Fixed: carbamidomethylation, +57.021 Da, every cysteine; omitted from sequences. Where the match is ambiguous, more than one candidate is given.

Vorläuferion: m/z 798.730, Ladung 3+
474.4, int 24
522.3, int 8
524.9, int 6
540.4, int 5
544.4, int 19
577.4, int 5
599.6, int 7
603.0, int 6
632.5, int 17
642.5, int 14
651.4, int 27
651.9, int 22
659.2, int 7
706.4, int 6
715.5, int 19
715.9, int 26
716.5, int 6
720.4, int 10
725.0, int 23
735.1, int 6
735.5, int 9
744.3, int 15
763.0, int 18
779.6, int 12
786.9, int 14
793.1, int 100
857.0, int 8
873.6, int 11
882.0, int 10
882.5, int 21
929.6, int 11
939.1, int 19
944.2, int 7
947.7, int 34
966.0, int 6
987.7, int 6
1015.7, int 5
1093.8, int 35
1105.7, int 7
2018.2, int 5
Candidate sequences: {"GCTSILFEGKPVGTPDAGVFWR": "very strong"}
Molecular formula: C109H164N28O31S | Backbone bonds with an ion: 10 of 21 | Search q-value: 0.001 | Source protein: Propionate-CoA ligase (prpE2, A0A975BCD6) | Species: Desulfonema limicola | Neutral mass: 2393.168 Da
What each peak is: 735.5 -> y6+, 947.7 -> y8+, 474.4 -> y8++, 524.9 -> y9++, 1105.7 -> y10+, 603.0 -> y11++, 651.4 -> y12++, 744.3 -> y14++, 882.0 -> y16++, 632.5 -> b6+, 779.6 -> b7+, 1093.8 -> b10+, 944.2 -> b19++, 642.5 -> y12-H2O++, 706.4 -> y13-H2O++, 735.1 -> y14-H2O++, 857.0 -> b17-H2O++, 715.5 -> y13++ or b14-H2O++, 929.6 -> y8-H2O+ or y17-H2O++, 793.1 -> prec-H2O+++

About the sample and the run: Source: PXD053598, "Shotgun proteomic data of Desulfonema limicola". Sample: Desulfonema limicola str. Jadebusen. Digested with trypsin. For these measurements the instrument was Bruker Daltonics amaZon series. The fragment scans are low resolution (about ±0.5 m/z).